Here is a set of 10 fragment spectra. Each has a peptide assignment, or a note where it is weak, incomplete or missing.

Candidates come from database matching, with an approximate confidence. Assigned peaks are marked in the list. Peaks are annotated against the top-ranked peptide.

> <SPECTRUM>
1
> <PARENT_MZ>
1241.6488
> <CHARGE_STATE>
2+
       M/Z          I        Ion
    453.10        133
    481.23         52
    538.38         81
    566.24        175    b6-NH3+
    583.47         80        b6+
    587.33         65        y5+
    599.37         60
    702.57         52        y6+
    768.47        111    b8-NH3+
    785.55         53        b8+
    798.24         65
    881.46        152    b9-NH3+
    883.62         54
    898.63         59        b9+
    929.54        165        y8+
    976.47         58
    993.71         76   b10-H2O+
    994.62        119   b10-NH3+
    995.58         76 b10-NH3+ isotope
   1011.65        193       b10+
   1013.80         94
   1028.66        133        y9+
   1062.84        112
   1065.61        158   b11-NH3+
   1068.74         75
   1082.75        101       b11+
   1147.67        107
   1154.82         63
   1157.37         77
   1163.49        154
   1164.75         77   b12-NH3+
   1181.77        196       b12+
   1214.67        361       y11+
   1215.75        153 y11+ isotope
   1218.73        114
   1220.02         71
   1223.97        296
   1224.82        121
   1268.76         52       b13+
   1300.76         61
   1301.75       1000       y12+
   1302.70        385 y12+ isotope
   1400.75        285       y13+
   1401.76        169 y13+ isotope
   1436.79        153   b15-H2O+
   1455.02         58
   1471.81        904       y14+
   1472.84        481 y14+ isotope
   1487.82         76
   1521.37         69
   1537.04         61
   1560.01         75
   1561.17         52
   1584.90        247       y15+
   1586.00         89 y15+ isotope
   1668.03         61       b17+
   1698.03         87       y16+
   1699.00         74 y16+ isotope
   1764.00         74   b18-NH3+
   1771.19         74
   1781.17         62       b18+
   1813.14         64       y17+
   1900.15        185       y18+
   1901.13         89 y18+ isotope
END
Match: QGVQGISDLIAVSGEVNLDFADVK(+8)
Chance of being right: 99%
Calculated monoisotopic mass: 2481.2842 Da | Backbone bonds with an ion: 13 of 23 | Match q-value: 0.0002

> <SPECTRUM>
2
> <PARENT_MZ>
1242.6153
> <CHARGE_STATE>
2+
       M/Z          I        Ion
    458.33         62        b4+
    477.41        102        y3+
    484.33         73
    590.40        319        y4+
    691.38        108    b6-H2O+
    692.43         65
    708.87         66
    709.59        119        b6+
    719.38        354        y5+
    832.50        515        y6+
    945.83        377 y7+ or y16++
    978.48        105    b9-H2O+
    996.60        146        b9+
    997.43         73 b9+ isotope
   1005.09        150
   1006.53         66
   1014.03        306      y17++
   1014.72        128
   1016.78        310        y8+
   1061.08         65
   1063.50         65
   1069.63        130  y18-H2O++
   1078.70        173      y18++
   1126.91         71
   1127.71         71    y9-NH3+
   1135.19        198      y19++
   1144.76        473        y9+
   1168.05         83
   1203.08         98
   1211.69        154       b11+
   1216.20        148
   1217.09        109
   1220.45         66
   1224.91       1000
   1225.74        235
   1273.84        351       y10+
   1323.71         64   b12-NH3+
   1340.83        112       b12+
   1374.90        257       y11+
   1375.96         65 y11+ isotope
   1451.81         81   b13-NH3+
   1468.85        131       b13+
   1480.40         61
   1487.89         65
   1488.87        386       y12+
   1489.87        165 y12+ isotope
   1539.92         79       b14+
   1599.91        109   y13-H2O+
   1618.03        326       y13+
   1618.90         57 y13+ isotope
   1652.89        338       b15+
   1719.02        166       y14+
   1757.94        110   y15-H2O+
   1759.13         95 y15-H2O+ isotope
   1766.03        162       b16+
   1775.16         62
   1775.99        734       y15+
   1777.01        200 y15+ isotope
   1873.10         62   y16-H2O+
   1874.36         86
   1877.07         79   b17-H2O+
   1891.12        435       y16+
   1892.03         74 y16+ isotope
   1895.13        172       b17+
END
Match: NTLEK(+8)DGTENTEQALLEIYER(+10)
Chance of being right: 99%
Calculated monoisotopic mass: 2483.2146 Da | Backbone bonds with an ion: 17 of 20 | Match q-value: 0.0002 | Protein match: DNA-directed RNA polymerase subunit beta (rpoB, A6QEJ4) | Position in protein: 219-239

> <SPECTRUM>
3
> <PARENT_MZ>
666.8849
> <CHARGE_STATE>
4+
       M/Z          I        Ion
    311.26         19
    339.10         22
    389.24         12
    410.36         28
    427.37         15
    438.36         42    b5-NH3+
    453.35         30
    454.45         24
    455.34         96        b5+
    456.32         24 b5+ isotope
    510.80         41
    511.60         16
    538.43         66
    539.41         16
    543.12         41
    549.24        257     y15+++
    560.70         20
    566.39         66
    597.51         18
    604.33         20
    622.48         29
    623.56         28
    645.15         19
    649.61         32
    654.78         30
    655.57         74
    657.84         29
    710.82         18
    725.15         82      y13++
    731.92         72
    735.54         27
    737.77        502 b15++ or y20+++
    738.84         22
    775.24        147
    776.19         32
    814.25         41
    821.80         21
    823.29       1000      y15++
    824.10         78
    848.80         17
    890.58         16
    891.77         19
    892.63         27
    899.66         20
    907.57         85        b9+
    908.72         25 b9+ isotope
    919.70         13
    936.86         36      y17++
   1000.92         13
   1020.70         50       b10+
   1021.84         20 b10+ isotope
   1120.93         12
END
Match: VGNALPLQNIPVGTVVH(cam)NIELKPGK
Chance of being right: 20%
Close rivals: VGNALPLQNIPVGTVVHNIE(cam)LKPGK 10%; VGNALPLQNIPVGTVVHNIELK(cam)PGK 10%

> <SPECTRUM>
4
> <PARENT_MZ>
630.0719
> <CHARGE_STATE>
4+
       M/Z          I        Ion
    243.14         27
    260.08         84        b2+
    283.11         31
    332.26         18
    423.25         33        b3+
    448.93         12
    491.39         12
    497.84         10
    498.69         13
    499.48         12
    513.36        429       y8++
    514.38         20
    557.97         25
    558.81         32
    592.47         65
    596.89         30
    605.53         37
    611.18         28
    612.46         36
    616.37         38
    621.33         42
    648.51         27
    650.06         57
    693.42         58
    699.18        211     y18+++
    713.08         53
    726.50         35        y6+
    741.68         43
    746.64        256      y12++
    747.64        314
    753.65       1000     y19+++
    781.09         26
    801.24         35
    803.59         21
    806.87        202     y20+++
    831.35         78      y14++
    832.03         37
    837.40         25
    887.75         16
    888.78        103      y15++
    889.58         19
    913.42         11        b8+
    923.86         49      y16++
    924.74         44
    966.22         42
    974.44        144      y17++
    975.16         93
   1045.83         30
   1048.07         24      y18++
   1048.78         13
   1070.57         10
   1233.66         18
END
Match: VC(cam)YFTANGITHIDYK(+8)DTELLK(+8)
Chance of being right: 99%
Calculated monoisotopic mass: 2516.2592 Da | Backbone bonds with an ion: 11 of 20 | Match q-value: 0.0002 | Protein match: Small ribosomal subunit protein bS18 (rpsR, A6QE49) | Position in protein: 15-35

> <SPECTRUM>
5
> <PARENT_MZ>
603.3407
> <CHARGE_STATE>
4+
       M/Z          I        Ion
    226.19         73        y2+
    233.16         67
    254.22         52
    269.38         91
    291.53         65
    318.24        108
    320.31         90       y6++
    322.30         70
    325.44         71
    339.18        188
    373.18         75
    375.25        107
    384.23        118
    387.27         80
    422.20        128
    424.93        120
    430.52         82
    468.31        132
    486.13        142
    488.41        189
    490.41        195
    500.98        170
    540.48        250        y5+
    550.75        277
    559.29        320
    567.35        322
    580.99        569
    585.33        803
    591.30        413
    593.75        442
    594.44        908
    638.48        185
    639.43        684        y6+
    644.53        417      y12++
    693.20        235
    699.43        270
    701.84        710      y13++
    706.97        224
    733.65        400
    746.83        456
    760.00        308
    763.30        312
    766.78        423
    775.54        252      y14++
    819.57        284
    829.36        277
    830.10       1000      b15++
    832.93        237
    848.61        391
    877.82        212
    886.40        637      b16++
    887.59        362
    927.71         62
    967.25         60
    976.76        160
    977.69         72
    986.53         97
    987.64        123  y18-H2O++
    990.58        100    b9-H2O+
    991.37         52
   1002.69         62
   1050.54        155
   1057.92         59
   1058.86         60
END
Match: GK(+8)PQIEVTFDIDK(+8)NGIVNVTAK(+8)
Chance of being right: 85%
Calculated monoisotopic mass: 2409.3330 Da | Backbone bonds with an ion: 7 of 21 | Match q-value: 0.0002 | Protein match: Chaperone protein DnaK (dnaK, A6QHC3) | Position in protein: 438-459

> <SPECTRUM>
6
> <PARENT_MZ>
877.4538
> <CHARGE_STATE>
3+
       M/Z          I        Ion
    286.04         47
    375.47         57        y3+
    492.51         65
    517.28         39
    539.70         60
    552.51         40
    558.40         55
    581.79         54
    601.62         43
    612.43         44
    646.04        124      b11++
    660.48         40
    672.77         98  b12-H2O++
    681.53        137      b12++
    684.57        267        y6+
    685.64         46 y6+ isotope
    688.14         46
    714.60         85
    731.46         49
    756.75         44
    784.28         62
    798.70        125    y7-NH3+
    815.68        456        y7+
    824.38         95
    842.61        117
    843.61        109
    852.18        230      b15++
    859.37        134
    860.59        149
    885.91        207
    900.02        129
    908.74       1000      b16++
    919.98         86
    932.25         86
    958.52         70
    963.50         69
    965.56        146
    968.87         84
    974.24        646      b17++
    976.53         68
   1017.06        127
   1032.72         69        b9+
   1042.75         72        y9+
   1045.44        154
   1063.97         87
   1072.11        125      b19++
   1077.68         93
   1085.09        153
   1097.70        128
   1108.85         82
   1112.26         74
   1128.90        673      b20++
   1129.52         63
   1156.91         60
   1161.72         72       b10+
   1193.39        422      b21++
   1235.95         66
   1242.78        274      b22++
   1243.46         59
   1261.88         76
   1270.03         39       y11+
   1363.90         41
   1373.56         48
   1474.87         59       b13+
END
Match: SGRD(cam)ALEVFEEAINNIMPVLEVK
Chance of being right: 45%
Close rivals: SGRDALE(cam)VFEEAINNIMPVLEVK 15%

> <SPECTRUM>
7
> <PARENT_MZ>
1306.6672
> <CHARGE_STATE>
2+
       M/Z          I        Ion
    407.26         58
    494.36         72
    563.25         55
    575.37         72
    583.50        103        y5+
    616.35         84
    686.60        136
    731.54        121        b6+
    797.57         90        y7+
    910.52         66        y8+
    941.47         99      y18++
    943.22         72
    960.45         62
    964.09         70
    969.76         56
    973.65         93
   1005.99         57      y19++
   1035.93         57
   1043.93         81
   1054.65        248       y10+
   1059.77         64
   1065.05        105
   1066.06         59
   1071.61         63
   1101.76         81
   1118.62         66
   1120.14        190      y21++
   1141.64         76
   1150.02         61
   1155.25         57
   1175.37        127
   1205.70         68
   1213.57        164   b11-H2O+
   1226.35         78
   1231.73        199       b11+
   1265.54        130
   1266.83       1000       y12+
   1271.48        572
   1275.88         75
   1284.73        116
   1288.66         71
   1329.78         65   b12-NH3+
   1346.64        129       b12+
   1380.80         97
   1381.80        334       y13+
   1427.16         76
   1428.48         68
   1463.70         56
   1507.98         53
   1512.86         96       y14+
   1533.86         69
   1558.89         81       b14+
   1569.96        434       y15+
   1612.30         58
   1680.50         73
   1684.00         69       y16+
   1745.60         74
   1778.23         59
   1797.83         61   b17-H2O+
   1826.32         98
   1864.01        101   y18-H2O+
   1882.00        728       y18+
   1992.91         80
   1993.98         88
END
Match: FLILDEPTNGMDPDGSIDVLTTIK(+8)
Chance of being right: 99%
Calculated monoisotopic mass: 2611.3182 Da | Backbone bonds with an ion: 12 of 23 | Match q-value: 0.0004 | Protein match: ABC transporter ATP-binding protein (NWMN_1867, A0A0H3K9G3) | Position in protein: 140-163

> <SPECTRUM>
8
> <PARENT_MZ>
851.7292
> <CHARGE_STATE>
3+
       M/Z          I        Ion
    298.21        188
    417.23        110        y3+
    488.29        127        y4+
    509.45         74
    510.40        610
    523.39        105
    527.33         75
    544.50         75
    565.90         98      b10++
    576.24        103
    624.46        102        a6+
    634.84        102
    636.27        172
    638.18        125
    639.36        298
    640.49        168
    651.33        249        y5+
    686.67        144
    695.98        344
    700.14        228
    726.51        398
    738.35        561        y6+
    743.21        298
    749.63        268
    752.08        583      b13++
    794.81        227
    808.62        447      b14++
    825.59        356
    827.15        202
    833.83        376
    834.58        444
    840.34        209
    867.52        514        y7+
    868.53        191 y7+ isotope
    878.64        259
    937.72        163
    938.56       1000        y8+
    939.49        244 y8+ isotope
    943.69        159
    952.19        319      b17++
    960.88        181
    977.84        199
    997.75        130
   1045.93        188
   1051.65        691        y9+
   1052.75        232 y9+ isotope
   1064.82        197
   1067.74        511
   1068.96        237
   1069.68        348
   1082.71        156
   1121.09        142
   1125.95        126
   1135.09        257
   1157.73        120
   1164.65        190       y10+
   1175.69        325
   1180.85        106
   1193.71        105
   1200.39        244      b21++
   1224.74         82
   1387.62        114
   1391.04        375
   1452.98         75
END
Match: MVHNGIEYADMQLIAESYAMMK(+8)
Chance of being right: 90%
Calculated monoisotopic mass: 2552.1663 Da | Backbone bonds with an ion: 10 of 21 | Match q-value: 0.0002 | Protein match: 6-phosphogluconate dehydrogenase, decarboxylating (gnd, Q931R3) | Position in protein: 183-204

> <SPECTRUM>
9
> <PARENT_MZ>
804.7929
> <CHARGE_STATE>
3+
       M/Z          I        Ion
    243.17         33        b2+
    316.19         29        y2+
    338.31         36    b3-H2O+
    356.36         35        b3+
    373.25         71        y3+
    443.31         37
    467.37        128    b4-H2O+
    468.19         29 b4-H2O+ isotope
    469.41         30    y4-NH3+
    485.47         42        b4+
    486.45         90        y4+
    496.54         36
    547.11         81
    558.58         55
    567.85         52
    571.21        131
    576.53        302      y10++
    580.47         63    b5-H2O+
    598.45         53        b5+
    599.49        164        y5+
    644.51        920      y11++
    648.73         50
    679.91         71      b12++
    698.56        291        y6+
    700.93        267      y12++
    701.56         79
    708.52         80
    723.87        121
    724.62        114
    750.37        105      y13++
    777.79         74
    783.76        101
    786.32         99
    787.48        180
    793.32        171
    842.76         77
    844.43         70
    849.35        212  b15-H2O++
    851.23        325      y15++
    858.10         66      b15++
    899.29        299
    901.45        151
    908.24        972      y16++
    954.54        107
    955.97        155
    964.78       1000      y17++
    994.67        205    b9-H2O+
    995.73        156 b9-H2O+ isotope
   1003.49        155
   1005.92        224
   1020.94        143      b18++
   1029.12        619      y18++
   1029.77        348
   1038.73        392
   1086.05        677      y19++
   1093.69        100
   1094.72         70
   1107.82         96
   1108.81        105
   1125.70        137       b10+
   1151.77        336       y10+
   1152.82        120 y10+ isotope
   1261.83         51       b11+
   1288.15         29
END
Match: ELLELNSNVIK(+8)PENIVLIGMR(+10)
Chance of being right: 99%
Calculated monoisotopic mass: 2411.3577 Da | Backbone bonds with an ion: 15 of 20 | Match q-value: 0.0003 | Protein match: Arginase (arg, P60087) | Position in protein: 157-177

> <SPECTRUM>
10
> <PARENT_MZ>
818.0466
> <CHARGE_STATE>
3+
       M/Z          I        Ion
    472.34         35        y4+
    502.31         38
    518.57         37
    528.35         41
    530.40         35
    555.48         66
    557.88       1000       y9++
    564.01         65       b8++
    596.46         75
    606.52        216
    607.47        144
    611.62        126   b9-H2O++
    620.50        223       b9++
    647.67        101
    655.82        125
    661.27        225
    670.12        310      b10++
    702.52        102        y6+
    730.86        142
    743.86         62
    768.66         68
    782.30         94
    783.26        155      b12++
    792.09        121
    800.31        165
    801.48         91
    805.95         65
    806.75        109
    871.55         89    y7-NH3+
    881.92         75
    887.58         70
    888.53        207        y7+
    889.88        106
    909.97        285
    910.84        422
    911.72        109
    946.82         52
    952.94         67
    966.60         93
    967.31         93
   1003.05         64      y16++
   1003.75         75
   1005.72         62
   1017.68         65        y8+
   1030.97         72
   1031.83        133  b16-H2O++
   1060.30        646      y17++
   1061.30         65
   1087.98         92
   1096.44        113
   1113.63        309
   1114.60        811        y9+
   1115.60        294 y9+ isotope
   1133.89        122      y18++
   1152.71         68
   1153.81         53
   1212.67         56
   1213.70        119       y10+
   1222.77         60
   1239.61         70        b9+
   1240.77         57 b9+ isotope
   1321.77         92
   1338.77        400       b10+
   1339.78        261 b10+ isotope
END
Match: WFNTNYHYIVPEWDN(deam)VEPK
Chance of being right: 95%
Calculated monoisotopic mass: 2451.1172 Da | Backbone bonds with an ion: 10 of 18 | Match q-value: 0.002 | Protein match: 5-methyltetrahydropteroyltriglutamate--homocysteine methyltransferase (metE, A6QE38) | Position in protein: 113-131

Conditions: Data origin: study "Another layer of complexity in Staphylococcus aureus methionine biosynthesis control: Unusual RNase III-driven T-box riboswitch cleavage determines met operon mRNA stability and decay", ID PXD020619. Organism of origin: Staphylococcus aureus subsp. aureus str. Newman. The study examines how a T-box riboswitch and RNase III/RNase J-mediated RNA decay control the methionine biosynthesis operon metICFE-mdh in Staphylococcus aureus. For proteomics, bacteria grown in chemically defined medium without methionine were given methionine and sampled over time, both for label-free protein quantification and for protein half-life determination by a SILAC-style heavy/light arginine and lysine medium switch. The proteins had been digested by trypsin. Fragments were measured at unit resolution, so match them within 0.5 m/z.